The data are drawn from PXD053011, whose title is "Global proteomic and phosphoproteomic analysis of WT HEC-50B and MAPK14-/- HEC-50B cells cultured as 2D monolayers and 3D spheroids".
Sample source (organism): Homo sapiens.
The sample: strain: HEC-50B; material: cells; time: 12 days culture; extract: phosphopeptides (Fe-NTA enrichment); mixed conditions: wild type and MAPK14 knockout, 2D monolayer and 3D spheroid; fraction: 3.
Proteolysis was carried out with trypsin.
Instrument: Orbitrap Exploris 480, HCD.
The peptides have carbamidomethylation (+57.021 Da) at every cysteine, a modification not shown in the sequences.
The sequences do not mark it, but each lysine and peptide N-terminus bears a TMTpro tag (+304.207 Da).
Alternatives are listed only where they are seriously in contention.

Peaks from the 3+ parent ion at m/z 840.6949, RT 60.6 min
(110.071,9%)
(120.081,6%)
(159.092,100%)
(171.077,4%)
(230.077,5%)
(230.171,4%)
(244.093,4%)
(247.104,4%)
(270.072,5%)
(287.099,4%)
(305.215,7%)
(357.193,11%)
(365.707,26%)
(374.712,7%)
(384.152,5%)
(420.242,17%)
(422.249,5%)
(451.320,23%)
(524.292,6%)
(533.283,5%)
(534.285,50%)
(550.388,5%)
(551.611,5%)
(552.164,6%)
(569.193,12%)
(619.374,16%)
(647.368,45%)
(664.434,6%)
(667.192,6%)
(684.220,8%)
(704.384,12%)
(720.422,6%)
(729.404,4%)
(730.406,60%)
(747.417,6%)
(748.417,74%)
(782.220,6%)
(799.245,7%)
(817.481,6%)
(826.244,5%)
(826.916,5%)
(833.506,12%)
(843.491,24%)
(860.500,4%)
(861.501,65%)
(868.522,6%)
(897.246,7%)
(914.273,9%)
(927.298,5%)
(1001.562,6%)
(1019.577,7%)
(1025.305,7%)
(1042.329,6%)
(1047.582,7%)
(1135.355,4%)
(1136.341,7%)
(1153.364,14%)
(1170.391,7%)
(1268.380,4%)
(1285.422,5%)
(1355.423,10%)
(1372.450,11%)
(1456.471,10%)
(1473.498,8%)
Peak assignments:
247.10,y2
569.19,y6
684.22,y7
799.25,y8
914.27,y9
1042.33,y10
1170.39,y11
1285.42,y12
1372.45,y13
1473.50,y14
420.24,b1
534.29,b2
647.37,b3
748.42,b4
861.50,b5
1047.58,b6
230.08,y2-NH3
287.10,y3-NH3
552.16,y6-NH3
667.19,y7-NH3
782.22,y8-NH3
897.25,y9-NH3
1025.31,y10-NH3
1153.36,y11-NH3
1268.38,y12-NH3
1355.42,y13-NH3
1456.47,y14-NH3
730.41,b4-H2O
843.49,b5-H2O
619.37,a3
720.42,a4
833.51,a5
244.09,internal-DQ
159.09,imm(W)
305.22,tag ion
Top hit: DNLTLWTSDQQDDDGGEGNN plus a sodium ion in place of a proton (+21.982 Da), site not determined [0.90]
Protein match: 14-3-3 protein gamma (YWHAG, P61981)